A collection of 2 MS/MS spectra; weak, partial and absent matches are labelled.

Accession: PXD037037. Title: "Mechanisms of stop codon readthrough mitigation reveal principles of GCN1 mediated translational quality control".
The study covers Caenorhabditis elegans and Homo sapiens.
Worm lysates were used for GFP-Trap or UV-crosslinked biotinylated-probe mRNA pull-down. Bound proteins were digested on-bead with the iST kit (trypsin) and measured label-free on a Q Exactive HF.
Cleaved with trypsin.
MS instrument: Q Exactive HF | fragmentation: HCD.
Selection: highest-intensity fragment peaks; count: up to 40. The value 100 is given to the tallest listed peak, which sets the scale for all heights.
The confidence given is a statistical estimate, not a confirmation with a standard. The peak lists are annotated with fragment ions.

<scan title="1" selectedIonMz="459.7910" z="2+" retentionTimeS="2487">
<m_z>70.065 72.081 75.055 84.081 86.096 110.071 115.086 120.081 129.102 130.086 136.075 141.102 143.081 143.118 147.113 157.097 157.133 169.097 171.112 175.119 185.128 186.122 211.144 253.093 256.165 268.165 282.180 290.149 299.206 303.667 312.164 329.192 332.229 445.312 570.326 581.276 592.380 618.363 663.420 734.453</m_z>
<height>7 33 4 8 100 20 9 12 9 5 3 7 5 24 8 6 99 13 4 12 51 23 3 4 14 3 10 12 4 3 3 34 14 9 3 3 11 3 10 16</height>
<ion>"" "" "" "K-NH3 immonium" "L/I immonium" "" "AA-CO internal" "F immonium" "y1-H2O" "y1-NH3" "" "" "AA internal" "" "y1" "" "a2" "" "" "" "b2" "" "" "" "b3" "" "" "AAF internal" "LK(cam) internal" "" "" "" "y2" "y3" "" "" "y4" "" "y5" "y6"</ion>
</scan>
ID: ALAAFLK(cam)K 0.90

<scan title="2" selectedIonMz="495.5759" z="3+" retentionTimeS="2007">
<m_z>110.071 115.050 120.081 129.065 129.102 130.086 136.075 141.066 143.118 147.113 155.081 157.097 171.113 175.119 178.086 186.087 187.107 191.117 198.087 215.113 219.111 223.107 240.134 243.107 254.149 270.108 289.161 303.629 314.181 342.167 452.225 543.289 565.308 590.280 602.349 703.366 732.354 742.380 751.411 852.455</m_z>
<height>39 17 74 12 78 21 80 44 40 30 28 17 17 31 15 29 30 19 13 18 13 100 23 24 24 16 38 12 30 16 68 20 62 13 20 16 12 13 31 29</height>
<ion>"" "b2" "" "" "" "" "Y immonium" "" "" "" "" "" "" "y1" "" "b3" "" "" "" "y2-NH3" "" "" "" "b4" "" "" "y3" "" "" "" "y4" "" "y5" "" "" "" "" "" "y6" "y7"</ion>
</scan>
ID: GGAGVGSM(ox)TK(cm)IYGGR 0.75 or something unlisted 0.25